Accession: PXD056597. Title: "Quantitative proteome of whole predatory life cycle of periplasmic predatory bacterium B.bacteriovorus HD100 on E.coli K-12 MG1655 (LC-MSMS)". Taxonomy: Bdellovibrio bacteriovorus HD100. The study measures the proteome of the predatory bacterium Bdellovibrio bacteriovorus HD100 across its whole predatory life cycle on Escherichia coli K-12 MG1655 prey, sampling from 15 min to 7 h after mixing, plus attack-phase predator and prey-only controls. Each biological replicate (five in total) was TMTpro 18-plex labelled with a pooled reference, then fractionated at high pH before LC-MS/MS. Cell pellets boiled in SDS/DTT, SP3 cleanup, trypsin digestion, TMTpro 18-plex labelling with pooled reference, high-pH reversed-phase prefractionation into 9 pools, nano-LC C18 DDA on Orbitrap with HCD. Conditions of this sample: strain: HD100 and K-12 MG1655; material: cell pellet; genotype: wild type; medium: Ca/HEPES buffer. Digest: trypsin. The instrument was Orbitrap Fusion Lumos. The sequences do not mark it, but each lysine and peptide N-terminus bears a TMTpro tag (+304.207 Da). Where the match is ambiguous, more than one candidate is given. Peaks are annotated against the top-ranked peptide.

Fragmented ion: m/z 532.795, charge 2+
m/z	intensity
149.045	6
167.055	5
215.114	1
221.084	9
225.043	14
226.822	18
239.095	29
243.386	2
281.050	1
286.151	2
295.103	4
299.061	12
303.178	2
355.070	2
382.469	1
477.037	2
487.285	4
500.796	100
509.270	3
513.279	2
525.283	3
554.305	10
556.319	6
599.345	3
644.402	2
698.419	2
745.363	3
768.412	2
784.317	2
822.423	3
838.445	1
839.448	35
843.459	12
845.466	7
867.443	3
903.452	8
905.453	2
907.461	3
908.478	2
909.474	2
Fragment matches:
mz,ion
303.178,y3
556.319,y6
509.270,b2
215.114,y2-NH3
286.151,y3-NH3
599.345,b4-CH4SO
698.419,b5-CH4SO
500.796,prec-CH4SO^2
Best hit: GM(ox)PGVAGR, 90%
Mods: oxidation on M2; Elemental formula: C38[13C]7H78N12[15N]2O13S; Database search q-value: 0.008; From protein: Tryptophan--tRNA ligase (trpS, Q6MQG1); Location: 180-187; Stretches of unproven order: G1-M2, P3-V5, A6-R8